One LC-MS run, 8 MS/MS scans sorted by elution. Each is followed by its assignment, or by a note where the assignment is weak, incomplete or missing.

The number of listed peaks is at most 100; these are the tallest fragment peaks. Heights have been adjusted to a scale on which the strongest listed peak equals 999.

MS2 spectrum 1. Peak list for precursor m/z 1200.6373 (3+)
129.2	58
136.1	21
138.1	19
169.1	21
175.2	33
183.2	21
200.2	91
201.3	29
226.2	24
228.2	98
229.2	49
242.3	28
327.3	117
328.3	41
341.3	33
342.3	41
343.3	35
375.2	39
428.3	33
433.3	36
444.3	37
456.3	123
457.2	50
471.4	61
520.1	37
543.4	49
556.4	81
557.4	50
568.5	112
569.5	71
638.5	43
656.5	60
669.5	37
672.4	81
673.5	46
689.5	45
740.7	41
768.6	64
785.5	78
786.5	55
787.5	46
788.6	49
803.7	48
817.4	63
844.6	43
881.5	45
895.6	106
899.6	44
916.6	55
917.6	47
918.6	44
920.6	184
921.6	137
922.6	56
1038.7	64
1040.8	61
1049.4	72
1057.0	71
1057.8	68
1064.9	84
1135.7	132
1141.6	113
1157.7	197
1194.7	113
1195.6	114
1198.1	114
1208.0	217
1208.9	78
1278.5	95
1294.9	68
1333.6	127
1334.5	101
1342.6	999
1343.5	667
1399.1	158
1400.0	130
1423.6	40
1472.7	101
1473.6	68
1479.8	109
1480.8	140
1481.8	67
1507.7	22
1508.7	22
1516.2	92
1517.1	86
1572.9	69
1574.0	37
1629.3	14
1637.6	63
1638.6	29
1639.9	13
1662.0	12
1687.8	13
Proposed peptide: NLVELSFLPGDTGKPDVLSASLEGQ[+0.9840]LTKQEERK (85%); or something else (15%)
Cleavages seen: 11 of 32; Protein's organism: Homo sapiens
Ion assignments:
689.5: y(5)
817.4: y(6)
1064.9: y(19)^2
1208.0: y(22)^2
1342.6: y(25)^2
895.6: y(25)^3
1399.1: y(26)^2
1472.7: y(27)^2
1516.2: y(28)^2
1572.9: y(29)^2
1637.6: y(30)^2
228.2: b(2)
327.3: b(3)
456.3: b(4)
656.5: b(6)
803.7: b(7)
916.6: b(8)
543.4: y(4)-H2O
638.5: b(6)-H2O
200.2: a(2)
1157.7: y(21)^2 or a(11)
1194.7: precursor-H2O^3
457.2: b(4) iso1

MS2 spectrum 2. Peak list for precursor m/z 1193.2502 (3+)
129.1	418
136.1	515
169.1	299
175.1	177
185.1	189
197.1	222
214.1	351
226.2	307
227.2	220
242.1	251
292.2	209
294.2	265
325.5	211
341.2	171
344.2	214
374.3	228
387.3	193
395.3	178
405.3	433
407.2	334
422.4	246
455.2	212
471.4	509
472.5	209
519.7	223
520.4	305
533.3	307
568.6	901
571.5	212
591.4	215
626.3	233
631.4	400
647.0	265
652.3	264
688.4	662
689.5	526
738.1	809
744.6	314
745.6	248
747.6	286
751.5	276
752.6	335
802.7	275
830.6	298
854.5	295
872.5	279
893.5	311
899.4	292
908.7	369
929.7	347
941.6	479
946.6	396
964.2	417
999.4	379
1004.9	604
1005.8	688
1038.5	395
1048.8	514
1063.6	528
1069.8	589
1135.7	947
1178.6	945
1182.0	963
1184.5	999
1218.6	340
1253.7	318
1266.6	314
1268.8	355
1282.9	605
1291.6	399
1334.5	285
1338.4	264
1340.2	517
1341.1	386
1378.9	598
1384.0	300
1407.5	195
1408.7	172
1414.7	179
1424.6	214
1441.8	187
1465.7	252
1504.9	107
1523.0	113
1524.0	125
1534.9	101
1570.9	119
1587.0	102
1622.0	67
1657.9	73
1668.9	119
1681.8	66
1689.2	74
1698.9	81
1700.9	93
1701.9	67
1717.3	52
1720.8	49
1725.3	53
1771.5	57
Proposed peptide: QLYQDYSDVQAQEPNVKETYDSSSLPALLFK selected as M+1 (80%); or something else (20%)
Ion assignments:
294.2: y(2)
407.2: y(3)
520.4: y(4)
591.4: y(5)
688.4: y(6)
1441.8: y(13)
1570.9: y(14)
1698.9: y(15)
899.4: y(16)^2
1004.9: y(18)^2
1069.8: y(19)^2
1282.9: y(23)^2
1340.2: y(24)^2
1384.0: y(25)^2
1465.7: y(26)^2
1523.0: y(27)^2
1587.0: y(28)^2
1725.3: y(30)^2
242.1: b(2)
405.3: b(3)
533.3: b(4)
129.1: y(1)-H2O
1681.8: y(15)-NH3
387.3: b(3)-H2O
214.1: a(2)
136.1: imm Y

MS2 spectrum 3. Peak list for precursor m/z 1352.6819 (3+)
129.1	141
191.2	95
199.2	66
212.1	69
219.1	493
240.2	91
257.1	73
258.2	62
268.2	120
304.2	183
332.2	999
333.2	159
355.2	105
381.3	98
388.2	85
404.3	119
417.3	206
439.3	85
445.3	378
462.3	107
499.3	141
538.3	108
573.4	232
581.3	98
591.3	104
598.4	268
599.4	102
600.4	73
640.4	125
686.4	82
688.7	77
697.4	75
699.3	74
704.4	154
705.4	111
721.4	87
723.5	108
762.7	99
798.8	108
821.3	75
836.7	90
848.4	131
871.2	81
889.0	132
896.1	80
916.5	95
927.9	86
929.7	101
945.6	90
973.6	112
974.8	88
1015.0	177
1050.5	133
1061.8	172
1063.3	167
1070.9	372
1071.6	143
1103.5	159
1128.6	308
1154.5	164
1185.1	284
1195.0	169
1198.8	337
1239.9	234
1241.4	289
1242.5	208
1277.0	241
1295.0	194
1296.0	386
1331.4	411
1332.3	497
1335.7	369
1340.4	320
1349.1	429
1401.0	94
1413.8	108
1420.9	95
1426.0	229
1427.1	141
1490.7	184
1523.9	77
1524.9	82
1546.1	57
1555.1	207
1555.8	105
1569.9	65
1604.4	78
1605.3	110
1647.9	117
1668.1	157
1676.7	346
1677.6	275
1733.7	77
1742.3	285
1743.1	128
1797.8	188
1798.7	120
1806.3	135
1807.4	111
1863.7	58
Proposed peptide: M[+15.9949]ALIQMGSVEEAVQALIDLHNHDLGEN[+0.9840]HHLRVSFSK (70%); or M[+15.9949]ALIQMGSVEEAVQALIDLHNHDLGENHHLRVSFSK selected as M+1 (10%); or M[+15.9949]ALIQMGSVEEAVQALIDLHN[+0.9840]HDLGENHHLRVSFSK (10%)
Protein's organism: Homo sapiens
Ion assignments, taking the likeliest candidate:
381.3: y(3)
723.5: y(6)
836.7: y(7)
973.6: y(8)
1524.9: y(13)
1128.6: y(19)^2
1185.1: y(20)^2
1490.7: y(26)^2
1605.3: y(28)^2
1676.7: y(30)^2
1742.3: y(31)^2
1806.3: y(32)^2
219.1: b(2)
332.2: b(3)
445.3: b(4)
573.4: b(5)
704.4: b(6)
848.4: b(8)
129.1: y(1)-H2O
697.4: y(12)-H2O^2
1332.3: y(23)-H2O^2
686.4: b(6)-H2O
304.2: a(3)
417.3: a(4)
191.2: a(2) or y(3)^2
974.8: y(8) iso1

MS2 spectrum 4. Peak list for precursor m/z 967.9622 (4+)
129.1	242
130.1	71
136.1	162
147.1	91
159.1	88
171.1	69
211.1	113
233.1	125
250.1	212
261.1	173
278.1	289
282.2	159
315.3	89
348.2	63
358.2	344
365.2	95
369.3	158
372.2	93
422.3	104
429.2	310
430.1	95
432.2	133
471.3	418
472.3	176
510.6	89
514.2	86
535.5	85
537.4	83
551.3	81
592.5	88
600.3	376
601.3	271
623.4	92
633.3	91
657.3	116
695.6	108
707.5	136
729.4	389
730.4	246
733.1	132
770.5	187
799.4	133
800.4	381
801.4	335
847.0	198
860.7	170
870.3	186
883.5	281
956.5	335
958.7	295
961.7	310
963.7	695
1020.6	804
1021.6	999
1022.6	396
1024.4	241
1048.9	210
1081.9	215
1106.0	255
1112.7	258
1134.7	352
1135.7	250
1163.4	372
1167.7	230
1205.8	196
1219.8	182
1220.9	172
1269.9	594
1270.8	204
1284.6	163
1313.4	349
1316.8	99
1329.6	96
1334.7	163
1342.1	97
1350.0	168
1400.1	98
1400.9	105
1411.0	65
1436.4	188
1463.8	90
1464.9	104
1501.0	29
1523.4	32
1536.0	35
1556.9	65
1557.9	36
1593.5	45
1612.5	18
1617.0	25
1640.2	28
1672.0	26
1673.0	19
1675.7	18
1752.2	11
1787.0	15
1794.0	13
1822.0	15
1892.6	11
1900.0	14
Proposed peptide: SGHSSVEDAQATMELYKLVEVEWEEHLARNPPTD selected as M+1 (98%)
Cleavages seen: 17 of 33; Protein's organism: Homo sapiens
Ion assignments:
429.2: y(4)
770.5: y(7)
883.5: y(8)
1020.6: y(9)
1464.9: y(12)
733.1: y(12)^2
847.0: y(14)^2
1822.0: y(15)
1081.9: y(18)^2
1163.4: y(19)^2
1219.8: y(20)^2
1350.0: y(22)^2
1400.1: y(23)^2
282.2: b(3)
369.3: b(4)
278.1: b(6)^2
799.4: b(8)
870.3: b(9)
535.5: b(11)^2
537.4: b(6)-H2O
1284.6: b(13)-NH3 or y(21)^2
136.1: imm Y
159.1: imm W
430.1: y(4) iso1

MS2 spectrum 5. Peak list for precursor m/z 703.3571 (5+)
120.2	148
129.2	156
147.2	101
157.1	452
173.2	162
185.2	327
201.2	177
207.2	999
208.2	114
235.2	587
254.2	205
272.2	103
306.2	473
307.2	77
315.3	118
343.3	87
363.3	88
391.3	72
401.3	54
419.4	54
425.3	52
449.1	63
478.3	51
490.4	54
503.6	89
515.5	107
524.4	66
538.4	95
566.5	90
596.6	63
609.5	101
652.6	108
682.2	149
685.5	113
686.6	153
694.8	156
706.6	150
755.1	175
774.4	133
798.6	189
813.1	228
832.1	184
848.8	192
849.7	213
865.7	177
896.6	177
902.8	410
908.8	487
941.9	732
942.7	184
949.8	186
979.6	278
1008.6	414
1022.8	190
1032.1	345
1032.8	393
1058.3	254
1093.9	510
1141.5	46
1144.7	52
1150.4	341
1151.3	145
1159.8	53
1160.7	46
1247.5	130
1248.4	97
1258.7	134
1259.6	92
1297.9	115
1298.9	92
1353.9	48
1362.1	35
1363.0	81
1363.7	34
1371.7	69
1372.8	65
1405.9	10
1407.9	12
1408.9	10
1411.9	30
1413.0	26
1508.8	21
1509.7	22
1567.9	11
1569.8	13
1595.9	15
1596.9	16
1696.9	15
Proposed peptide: SFAIASLVETGHLAAFSLTSHLNDTFRFDSEK selected as M+1 (95%)
Cleavages seen: 23 of 31; Protein's organism: Homo sapiens
Ion assignments:
147.2: y(1)
363.3: y(3)
478.3: y(4)
515.5: y(8)^2
1144.7: y(9)
1258.7: y(10)
1371.7: y(11)
686.6: y(11)^2
1508.8: y(12)
755.1: y(12)^2
798.6: y(13)^2
1696.9: y(14)
848.8: y(14)^2
1022.8: y(17)^2
682.2: y(17)^3
1058.3: y(18)^2
1093.9: y(19)^2
1150.4: y(20)^2
813.1: y(21)^3
1247.5: y(22)^2
832.1: y(22)^3
1297.9: y(23)^2
865.7: y(23)^3
1362.1: y(24)^2
1411.9: y(25)^2
941.9: y(25)^3
1008.6: y(27)^3
1032.1: y(28)^3
235.2: b(2)
306.2: b(3)
419.4: b(4)
490.4: b(5)
129.2: y(1)-H2O
401.3: b(4)-H2O
207.2: a(2)
908.8: b(18)^2 or y(24)^3
120.2: imm F
1259.6: y(10) iso1
1372.8: y(11) iso1

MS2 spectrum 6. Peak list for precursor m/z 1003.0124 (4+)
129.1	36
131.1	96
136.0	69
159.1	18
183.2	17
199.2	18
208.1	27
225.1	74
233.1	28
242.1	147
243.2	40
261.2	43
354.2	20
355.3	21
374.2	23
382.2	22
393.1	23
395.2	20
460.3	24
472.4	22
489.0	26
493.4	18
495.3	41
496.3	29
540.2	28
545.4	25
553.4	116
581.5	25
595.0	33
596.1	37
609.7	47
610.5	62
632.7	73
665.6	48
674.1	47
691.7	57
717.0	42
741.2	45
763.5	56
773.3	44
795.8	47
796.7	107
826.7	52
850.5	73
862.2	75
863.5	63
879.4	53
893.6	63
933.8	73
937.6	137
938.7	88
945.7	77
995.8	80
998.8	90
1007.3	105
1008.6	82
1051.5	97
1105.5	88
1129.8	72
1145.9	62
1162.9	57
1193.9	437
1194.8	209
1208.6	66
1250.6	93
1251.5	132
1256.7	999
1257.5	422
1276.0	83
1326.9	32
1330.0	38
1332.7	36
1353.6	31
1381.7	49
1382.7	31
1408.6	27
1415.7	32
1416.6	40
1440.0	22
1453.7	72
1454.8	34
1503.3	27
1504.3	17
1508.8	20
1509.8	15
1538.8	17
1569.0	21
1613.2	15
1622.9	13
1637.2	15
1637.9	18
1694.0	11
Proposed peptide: LQPGQVLHMVNELYPYIVEFEEEAKN[+0.9840]PGLETHRK (35%); or LQPGQVLHMVN[+0.9840]ELYPYIVEFEEEAKNPGLETHRK (10%); or something else (55%)
Ion assignments, taking the likeliest candidate:
937.6: y(8)
1251.5: y(11)
893.6: y(15)^2
1007.3: y(17)^2
1193.9: y(20)^2
796.7: y(20)^3
1276.0: y(21)^2
1453.7: y(24)^2
1503.3: y(25)^2
1569.0: y(26)^2
1256.7: y(32)^3
242.1: b(2)
674.1: b(12)^2
1622.9: b(14)
1250.6: b(21)^2
129.1: y(1)-H2O
225.1: b(2)-NH3
1051.5: b(27)-H2O^3 or b(27)-NH3^3
136.0: imm Y
938.7: y(8) iso1

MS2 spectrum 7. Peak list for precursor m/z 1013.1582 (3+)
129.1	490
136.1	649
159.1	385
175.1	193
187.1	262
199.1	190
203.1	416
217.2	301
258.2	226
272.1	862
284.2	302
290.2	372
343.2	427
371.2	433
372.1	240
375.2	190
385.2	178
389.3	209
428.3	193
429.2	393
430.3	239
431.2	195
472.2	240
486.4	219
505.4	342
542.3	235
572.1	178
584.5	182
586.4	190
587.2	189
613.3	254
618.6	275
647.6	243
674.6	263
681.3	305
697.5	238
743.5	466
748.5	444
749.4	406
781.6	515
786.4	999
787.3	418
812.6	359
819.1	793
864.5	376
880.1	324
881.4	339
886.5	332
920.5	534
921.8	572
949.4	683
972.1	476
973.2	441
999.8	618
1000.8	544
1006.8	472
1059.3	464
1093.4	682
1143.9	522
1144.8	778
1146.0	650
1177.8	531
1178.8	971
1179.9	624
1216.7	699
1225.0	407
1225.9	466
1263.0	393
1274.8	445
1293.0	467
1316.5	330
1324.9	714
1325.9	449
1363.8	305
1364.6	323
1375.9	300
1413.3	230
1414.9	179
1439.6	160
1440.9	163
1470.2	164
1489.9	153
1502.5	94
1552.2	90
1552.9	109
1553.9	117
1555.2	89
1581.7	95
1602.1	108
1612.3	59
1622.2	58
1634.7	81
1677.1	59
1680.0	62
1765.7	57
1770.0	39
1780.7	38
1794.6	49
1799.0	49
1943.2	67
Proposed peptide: SDSVTDSGPTFNYLLDM[+15.9949]PLWYLTKEK selected as M+1 (99%)
Cleavages seen: 13 of 25; Protein's organism: Homo sapiens
Ion assignments:
505.4: y(4)
618.6: y(5)
781.6: y(6)
1177.8: y(9)
1439.6: y(11)
1552.9: y(12)
1943.2: y(15)
972.1: y(15)^2
697.5: y(16)^3
1144.8: y(18)^2
1216.7: y(20)^2
203.1: b(2)
290.2: b(3)
389.3: b(4)
258.2: y(2)-H2O
472.2: b(5)-H2O
921.8: b(17)-H2O^2
175.1: a(2)
1324.9: y(10) or y(22)^2
136.1: imm Y
159.1: imm W
1553.9: y(12) iso1

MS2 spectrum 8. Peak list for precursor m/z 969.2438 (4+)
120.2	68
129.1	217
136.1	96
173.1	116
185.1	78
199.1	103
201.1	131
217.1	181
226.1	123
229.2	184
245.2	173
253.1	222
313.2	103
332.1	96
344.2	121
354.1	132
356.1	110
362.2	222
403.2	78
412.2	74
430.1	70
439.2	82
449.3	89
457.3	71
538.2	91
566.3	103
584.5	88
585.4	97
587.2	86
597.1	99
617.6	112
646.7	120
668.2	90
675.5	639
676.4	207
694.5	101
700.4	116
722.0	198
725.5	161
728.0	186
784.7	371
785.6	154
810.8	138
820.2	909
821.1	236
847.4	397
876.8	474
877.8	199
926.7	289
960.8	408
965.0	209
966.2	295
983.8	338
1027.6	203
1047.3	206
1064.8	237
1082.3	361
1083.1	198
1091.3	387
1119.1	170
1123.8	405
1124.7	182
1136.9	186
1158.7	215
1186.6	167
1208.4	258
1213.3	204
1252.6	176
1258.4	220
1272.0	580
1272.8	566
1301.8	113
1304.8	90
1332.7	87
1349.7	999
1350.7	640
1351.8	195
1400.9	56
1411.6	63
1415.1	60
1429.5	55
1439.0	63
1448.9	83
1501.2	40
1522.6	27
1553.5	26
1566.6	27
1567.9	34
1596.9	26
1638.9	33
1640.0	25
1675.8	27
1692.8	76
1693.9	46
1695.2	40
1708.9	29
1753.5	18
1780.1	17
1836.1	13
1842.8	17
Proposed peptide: DHTLVQTIARGVFEAIVDQSPFVPEETMEEQKTK selected as M+1 (95%)
Cleavages seen: 16 of 33; Protein's organism: Homo sapiens
Ion assignments:
1123.8: y(9)
1252.6: y(10)
1349.7: y(11)
1448.9: y(12)
1692.8: y(14)
253.1: b(2)
354.1: b(3)
566.3: b(5)
694.5: b(6)
597.1: b(11)^2
646.7: b(12)^2
1567.9: b(14)
784.7: b(14)^2
1638.9: b(15)
820.2: b(15)^2
876.8: b(16)^2
983.8: b(18)^2
1091.3: b(20)^2
728.0: b(20)^3
1213.3: b(22)^2
960.8: b(26)^3
129.1: y(1)-H2O
1675.8: y(14)-NH3
449.3: b(4)-H2O
1082.3: b(20)-H2O^2
439.2: a(4)
120.2: imm F
1124.7: y(9) iso1
1350.7: y(11) iso1
1640.0: b(15) iso1
1693.9: y(14) iso1

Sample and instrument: The origin of the sample is Homo sapiens. The sample: strain: HEK293T; material: cells; extract: GFP-Trap immunoprecipitate, on-bead tryptic digest. Digest: trypsin. Precursors were fragmented using HCD; instrument: Orbitrap Fusion. Fragment masses are of low resolution, good to about 0.5 m/z.